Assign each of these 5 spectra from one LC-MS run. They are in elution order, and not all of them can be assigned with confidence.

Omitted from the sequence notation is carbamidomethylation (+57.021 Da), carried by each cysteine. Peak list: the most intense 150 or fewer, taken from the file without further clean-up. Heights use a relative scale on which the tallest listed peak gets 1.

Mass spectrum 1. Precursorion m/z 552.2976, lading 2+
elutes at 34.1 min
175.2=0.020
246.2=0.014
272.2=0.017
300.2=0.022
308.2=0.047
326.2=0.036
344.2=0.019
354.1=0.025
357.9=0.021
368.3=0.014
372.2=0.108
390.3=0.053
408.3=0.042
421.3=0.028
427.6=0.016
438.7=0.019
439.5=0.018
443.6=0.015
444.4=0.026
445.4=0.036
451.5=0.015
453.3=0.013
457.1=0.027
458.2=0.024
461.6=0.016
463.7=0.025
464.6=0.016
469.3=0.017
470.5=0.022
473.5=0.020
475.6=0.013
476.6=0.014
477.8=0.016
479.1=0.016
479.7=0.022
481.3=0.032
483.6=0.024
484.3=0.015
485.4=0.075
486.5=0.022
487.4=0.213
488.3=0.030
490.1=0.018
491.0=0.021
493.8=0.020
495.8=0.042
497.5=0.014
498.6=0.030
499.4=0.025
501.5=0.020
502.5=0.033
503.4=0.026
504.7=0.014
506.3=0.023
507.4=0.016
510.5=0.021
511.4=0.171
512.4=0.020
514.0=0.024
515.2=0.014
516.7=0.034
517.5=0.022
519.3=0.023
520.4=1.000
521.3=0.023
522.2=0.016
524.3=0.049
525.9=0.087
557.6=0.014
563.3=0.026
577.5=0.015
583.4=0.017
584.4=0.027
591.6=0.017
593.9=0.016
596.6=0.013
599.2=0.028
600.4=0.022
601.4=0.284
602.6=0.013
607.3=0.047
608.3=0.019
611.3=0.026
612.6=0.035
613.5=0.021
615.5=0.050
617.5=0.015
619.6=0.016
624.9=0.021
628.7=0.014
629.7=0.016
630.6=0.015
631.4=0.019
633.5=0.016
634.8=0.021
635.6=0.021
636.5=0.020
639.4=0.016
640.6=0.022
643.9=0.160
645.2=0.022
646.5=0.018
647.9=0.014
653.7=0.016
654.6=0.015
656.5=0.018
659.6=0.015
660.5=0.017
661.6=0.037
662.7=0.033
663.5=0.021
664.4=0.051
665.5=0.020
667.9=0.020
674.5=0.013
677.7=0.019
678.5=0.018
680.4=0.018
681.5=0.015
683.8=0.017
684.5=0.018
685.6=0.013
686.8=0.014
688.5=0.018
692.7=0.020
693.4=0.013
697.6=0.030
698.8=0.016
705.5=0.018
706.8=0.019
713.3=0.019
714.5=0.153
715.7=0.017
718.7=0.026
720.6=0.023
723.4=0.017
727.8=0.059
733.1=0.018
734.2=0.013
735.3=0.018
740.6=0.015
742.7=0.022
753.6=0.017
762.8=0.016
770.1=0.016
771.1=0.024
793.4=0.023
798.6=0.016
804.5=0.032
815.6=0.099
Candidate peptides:
1. [+27.9949]-M[+15.9949]LTINPSKR - 0.90
Precursor neutral mass: 1102.581 Da
Residues the ladder does not order: M1-L2, P6-R9
Fragment matches: 372.2 (b3-H2O), 485.4 (b4-H2O), 486.5 (b4-H2O+i), 487.4 (y4), 488.3 (y4+i), 601.4 (y5), 602.6 (y5+i), 714.5 (y6), 815.6 (y7)

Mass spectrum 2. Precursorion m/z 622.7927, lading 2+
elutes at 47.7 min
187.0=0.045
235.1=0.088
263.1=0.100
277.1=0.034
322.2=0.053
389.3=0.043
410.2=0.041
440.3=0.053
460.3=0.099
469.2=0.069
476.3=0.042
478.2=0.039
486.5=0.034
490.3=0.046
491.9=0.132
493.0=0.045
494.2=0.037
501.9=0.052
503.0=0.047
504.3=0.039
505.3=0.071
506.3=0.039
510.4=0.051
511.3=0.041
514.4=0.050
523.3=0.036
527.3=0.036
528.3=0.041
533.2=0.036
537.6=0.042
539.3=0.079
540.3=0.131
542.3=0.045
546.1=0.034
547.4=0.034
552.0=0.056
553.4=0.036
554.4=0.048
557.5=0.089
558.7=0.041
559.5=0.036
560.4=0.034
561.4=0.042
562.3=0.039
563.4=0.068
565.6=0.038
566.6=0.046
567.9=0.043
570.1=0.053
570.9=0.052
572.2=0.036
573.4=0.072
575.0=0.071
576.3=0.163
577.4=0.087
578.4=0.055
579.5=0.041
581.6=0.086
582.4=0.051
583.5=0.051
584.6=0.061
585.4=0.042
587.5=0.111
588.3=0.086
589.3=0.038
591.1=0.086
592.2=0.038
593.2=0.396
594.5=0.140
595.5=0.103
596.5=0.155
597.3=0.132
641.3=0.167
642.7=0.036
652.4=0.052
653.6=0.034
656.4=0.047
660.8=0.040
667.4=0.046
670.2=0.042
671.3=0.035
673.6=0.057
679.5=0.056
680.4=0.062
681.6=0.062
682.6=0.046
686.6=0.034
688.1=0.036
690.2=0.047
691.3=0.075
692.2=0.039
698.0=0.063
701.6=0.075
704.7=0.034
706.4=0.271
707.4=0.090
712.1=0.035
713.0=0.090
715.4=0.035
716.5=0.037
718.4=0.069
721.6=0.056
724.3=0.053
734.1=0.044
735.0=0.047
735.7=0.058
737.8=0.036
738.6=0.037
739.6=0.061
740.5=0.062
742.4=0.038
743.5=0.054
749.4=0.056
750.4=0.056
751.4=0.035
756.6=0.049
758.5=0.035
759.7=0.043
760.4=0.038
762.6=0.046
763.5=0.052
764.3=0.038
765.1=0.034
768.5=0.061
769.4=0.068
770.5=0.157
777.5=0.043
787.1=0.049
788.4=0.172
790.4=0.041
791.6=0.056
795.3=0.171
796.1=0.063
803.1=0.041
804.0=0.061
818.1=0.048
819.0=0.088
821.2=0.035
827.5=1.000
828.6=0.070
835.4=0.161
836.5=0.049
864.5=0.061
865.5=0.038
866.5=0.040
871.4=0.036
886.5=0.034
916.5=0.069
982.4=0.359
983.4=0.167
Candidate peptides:
1. VYFEIS[+27.9949]ESSR - 0.55
2. VYFEISES[+27.9949]SR - 0.25
3. VYFEISESS[+27.9949]R - 0.10
Precursor neutral mass: 1243.571 Da
Fragment matches for the leading candidate: 235.1 (a2), 263.1 (b2), 410.2 (b3), 460.3 (y4-H2O), 478.2 (y4), 491.9 (y8^2), 539.3 (b4), 576.3 (y5-NH3), 593.2 (y5), 652.4 (b5), 706.4 (y6), 707.4 (y6+i), 749.4 (b6-H2O), 835.4 (y7), 836.5 (y7+i), 982.4 (y8), 983.4 (b8)

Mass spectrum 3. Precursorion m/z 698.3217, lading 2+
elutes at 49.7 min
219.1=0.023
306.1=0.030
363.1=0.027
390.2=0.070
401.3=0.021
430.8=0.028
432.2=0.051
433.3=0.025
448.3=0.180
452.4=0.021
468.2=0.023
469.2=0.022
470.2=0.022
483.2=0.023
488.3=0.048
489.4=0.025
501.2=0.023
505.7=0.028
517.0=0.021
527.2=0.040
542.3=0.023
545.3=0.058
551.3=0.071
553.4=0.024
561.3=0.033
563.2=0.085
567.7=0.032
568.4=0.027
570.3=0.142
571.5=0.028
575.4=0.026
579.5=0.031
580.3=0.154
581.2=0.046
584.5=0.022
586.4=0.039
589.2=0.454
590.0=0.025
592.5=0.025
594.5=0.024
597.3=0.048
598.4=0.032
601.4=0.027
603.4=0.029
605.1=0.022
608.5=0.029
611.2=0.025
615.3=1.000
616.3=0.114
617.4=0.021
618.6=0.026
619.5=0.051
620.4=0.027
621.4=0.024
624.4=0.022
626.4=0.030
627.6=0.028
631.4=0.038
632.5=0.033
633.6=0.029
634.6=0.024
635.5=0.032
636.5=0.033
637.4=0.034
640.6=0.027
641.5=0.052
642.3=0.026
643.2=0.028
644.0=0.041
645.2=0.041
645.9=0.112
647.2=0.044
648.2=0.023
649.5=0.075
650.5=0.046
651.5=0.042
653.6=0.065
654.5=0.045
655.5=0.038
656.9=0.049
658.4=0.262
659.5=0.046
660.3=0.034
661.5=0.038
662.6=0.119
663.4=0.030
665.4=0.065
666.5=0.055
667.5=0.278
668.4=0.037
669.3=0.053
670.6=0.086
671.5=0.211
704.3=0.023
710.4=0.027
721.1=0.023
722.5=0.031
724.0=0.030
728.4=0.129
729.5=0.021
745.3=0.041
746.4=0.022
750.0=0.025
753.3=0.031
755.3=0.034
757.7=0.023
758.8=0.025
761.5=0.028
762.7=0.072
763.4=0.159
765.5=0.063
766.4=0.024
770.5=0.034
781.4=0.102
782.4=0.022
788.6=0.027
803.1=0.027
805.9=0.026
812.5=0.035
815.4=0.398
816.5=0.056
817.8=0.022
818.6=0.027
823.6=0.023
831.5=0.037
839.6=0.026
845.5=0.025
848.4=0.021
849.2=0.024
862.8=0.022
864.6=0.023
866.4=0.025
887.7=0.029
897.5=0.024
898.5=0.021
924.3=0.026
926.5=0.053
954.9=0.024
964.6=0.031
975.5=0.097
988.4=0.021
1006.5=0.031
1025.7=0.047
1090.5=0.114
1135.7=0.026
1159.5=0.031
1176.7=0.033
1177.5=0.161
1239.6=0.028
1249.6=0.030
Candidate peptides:
1. AFSN[+0.9840]CSLPQGWK - 0.99
Precursor neutral mass: 1394.629 Da
Residues the ladder does not order: A1-F2, P8-Q9, G10-W11
Fragment matches: 219.1 (b2), 306.1 (b3), 390.2 (y3), 501.2 (y4-NH3), 563.2 (b5-H2O), 580.3 (y10-H2O^2), 589.2 (y10^2), 597.3 (y5-H2O), 615.3 (y5), 616.3 (y5+i), 728.4 (y6), 729.5 (y6+i), 763.4 (b7-H2O), 781.4 (b7), 782.4 (b7+i), 815.4 (y7), 816.5 (y7+i), 975.5 (y8), 988.4 (b9-H2O), 1006.5 (b9), 1090.5 (y9), 1159.5 (y10-H2O), 1177.5 (y10), 1249.6 (b11)

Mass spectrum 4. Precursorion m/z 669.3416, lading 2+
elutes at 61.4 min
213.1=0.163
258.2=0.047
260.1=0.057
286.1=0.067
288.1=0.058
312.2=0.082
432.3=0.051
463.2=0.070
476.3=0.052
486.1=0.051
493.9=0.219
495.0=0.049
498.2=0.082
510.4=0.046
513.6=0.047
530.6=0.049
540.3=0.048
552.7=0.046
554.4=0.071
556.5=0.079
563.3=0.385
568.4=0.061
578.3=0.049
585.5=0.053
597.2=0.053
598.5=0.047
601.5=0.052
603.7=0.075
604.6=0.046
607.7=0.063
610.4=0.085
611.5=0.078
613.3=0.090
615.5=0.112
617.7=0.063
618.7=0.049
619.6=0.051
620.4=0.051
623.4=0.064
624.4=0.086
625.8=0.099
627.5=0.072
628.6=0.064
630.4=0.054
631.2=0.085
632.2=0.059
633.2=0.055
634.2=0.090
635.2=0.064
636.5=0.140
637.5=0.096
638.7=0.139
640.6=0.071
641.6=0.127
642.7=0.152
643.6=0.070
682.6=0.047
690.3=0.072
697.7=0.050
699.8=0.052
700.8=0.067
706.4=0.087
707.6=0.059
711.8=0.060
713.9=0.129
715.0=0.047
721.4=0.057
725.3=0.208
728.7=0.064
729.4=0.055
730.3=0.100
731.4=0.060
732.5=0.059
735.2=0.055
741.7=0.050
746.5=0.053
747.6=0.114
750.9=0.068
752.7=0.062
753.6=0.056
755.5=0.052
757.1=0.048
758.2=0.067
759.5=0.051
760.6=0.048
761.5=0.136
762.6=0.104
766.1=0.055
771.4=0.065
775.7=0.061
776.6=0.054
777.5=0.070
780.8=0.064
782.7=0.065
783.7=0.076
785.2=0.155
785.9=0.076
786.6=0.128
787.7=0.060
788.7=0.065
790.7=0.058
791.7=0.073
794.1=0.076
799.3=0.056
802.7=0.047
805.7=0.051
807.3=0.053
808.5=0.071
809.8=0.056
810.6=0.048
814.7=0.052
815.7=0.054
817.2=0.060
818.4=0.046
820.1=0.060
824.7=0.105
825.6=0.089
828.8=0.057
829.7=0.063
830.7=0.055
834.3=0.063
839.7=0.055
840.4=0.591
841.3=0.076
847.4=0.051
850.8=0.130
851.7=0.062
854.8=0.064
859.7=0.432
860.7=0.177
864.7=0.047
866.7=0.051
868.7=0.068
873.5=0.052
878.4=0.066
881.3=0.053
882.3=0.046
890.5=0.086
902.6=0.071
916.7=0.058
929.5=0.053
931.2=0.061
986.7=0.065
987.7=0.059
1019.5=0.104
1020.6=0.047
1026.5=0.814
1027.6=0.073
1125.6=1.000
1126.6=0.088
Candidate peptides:
1. VIVWDS[+27.9949]FTTNK - 0.60
2. VIVWDSFTT[+27.9949]NK - 0.15
3. VIVWDSFT[+27.9949]TNK - 0.10
Precursor neutral mass: 1336.669 Da
Fragment matches for the leading candidate: 213.1 (b2), 312.2 (b3), 498.2 (b4), 563.3 (y9^2), 610.4 (y5), 613.3 (b5), 725.3 (y6), 840.4 (y7), 841.3 (y7+i), 1026.5 (y8), 1027.6 (y8+i), 1125.6 (y9), 1126.6 (y9+i)

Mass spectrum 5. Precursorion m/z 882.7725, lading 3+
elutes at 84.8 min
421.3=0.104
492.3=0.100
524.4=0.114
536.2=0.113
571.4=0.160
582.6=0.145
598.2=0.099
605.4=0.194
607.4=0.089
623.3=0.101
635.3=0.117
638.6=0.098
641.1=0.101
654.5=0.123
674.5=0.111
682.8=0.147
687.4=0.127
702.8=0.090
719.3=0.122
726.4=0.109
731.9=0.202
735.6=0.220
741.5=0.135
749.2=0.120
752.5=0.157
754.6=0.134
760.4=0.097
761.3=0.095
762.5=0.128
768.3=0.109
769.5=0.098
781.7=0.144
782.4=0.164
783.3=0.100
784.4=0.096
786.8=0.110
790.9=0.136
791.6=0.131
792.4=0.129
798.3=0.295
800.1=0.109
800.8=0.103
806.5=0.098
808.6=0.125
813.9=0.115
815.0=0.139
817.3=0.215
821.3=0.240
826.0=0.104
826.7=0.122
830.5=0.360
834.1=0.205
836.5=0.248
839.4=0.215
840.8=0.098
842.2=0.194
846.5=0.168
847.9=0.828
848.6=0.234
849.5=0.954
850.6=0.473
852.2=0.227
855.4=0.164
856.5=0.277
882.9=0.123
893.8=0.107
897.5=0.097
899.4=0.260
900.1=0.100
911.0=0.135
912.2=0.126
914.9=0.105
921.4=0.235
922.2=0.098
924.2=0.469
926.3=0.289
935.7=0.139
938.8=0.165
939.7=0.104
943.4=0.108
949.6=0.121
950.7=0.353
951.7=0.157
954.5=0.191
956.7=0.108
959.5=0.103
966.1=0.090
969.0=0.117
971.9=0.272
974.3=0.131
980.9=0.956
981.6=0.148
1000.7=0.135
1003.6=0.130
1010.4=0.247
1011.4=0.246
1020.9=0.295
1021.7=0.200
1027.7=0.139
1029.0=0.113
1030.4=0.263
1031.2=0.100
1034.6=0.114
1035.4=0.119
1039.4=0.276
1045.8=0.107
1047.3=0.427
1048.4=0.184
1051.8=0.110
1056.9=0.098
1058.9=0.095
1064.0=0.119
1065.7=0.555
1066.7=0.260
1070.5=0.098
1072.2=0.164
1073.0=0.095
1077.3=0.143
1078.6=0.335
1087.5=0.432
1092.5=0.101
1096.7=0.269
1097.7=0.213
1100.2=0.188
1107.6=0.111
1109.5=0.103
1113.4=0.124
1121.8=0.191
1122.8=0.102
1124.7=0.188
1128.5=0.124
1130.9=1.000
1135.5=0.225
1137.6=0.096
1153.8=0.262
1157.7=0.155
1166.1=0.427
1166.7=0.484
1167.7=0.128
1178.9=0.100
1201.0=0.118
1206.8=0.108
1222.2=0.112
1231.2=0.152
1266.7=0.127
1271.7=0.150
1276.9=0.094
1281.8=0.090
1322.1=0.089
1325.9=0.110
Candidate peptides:
1. DAEASNVLVGEVDFLDTPFIAFVR and a sodium ion in place of a proton (+21.982 Da), position not fixed by the fragments - 0.90
Precursor neutral mass: 2645.296 Da
Fragment matches: 421.3 (y3), 492.3 (y4), 605.4 (y5), 687.4 (b7), 752.5 (y6), 781.7 (y13^2), 791.6 (b15^2), 849.5 (y7), 850.6 (y7+i), 899.4 (b9 or b17^2), 924.2 (y16^2), 950.7 (y8), 951.7 (y8+i), 980.9 (y17^2), 1030.4 (y18^2), 1065.7 (y9), 1066.7 (y9+i), 1087.5 (y19^2), 1130.9 (y20^2), 1166.1 (y21^2), 1325.9 (y11)

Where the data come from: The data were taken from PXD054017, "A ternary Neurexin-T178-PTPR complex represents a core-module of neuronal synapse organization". The study's record names Mus musculus and Rattus norvegicus. Sample conditions: material: brain membrane fraction; treatment: affinity purification with anti-GBRG2; method: Orbitrap Elite, CID top10. The proteins were cleaved with trypsin. MS2 resolution: low (0.5 m/z tolerance).